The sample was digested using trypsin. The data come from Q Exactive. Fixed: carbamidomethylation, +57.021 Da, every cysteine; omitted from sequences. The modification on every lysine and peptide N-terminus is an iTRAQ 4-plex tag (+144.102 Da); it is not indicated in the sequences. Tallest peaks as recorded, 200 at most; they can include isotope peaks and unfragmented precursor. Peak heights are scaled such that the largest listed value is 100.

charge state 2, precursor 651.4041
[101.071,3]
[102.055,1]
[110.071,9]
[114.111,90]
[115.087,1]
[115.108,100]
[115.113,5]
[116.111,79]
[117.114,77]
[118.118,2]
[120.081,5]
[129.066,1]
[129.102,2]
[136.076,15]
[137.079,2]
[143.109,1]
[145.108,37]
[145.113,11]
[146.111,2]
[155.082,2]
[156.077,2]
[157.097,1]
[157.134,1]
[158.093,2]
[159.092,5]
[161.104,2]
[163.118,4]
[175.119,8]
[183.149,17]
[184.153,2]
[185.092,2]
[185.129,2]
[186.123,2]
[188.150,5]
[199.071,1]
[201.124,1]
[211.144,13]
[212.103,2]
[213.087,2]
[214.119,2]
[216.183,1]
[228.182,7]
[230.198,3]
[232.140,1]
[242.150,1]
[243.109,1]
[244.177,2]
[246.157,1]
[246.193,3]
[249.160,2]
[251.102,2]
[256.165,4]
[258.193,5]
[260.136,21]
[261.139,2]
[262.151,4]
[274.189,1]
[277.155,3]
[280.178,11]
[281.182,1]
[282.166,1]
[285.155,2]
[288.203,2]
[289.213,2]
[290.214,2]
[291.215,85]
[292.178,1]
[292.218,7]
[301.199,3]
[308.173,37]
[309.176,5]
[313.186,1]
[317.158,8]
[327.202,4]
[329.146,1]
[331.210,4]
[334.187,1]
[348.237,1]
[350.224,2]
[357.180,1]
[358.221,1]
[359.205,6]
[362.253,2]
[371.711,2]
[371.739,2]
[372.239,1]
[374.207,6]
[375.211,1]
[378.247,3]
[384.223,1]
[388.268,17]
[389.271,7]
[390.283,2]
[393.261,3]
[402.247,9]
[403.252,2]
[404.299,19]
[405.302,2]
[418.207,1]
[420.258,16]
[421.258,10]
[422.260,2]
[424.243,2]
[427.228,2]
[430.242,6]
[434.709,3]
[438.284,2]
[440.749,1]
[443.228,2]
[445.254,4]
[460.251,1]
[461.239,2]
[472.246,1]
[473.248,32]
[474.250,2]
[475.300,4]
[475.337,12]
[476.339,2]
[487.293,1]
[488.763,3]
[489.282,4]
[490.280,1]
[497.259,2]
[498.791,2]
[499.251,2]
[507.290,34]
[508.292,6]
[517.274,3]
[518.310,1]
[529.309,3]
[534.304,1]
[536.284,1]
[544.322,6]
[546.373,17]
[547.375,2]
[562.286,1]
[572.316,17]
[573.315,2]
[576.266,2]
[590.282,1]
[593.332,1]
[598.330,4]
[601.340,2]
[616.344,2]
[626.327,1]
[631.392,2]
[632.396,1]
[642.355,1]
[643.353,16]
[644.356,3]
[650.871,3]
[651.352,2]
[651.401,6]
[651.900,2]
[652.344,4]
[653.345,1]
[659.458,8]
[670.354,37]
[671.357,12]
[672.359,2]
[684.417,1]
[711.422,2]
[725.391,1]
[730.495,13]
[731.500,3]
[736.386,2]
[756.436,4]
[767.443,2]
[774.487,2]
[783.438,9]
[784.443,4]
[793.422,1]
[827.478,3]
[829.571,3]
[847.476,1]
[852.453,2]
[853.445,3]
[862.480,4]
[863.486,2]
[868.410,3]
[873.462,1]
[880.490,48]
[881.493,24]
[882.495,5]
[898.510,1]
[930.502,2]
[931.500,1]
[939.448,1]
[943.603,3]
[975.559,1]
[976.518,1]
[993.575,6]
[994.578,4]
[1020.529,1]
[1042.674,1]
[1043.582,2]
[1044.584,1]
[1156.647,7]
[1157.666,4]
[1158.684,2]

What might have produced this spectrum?
DVNVAIAAIK
Certainty: firm, 99%
Close rivals: none

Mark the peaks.
  114.111 reporter
  115.108 reporter
  115.113 reporter
  116.111 reporter
  117.114 reporter
  118.118 reporter 13C
  145.108 cleaved tag
  146.111 cleaved tag 13C
  157.134 int(AI-CO)
  185.129 int(AI)
  186.123 int(VN-CO)
  214.119 int(VN)
  232.140 a1
  256.165 int(AIA)
  260.136 b1
  261.139 b1 13C
  274.189 y1-NH3
  285.155 int(NVA)
  291.215 y1
  292.218 y1 13C
  313.186 int(VNV)
  327.202 int(AIAA)
  331.210 a2
  359.205 b2
  384.223 int(VNVA)
  404.299 y2
  405.302 y2 13C
  445.254 a3
  473.248 b3
  474.250 b3 13C
  475.337 y3
  476.339 y3 13C
  544.322 a4
  546.373 y4
  547.375 y4 13C
  572.316 b4
  573.315 b4 13C
  626.327 b5-NH3
  643.353 b5
  644.356 b5 13C
  651.401 precursor^2
  651.900 precursor^2 13C
  659.458 y5
  730.495 y6
  731.500 y6 13C
  756.436 b6
  827.478 b7
  829.571 y7
  898.510 b8
  943.603 y8
  1042.674 y9

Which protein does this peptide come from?
Tubulin alpha-8 chain (Tuba8, Q9JJZ2), residues 327 to 336.